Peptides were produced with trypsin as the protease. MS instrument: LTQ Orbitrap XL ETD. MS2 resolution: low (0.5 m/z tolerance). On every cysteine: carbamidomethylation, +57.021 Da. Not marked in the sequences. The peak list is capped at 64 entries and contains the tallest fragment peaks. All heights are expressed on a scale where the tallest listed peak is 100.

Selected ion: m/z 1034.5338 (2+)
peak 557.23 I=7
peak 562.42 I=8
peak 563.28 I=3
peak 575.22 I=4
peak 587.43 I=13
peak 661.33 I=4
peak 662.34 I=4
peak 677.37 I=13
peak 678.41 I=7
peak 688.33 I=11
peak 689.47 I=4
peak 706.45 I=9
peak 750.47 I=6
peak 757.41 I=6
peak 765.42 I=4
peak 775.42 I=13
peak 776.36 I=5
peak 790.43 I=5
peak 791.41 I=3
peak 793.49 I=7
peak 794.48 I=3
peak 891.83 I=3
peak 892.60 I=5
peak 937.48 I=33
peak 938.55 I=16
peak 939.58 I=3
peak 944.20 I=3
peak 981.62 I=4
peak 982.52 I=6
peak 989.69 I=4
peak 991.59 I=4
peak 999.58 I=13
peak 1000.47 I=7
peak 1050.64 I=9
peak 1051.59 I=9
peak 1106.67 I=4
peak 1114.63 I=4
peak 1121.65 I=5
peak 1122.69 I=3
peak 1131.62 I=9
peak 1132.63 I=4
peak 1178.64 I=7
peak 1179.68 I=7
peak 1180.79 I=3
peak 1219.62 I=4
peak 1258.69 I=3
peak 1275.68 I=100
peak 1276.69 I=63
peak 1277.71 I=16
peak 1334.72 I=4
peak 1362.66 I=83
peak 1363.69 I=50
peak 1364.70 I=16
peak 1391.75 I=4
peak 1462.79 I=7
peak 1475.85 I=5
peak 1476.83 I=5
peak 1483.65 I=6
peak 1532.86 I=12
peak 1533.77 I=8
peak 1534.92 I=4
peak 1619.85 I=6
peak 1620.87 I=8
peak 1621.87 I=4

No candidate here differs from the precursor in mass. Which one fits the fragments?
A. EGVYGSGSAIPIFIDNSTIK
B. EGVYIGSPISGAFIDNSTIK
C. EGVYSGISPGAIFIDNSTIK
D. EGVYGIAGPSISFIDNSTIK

C
Match counts for b and y ions: 11 for A, 11 for B, 18 for C and 11 for D.

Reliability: near certain
Matched peaks:
y5	562.42
y5 isotope	563.28
b6-H2O	575.22
y6	677.37
b7-H2O	688.33
b7-H2O isotope	689.47
b7	706.45
a8	765.42
b8-H2O	775.42
y7	790.43
y7 isotope	791.41
b8	793.49
b8 isotope	794.48
y8	937.48
y8 isotope	938.55
y9	1050.64
y10	1121.65
y10 isotope	1122.69
b12	1131.62
b12 isotope	1132.63
y11	1178.64
y12-NH3	1258.69
y12	1275.68
y12 isotope	1276.69
y13	1362.66
y13 isotope	1363.69
b14	1391.75
y14	1475.85
y14 isotope	1476.83
y15	1532.86
y15 isotope	1533.77
y16	1619.85
b16	1620.87
b16 isotope	1621.87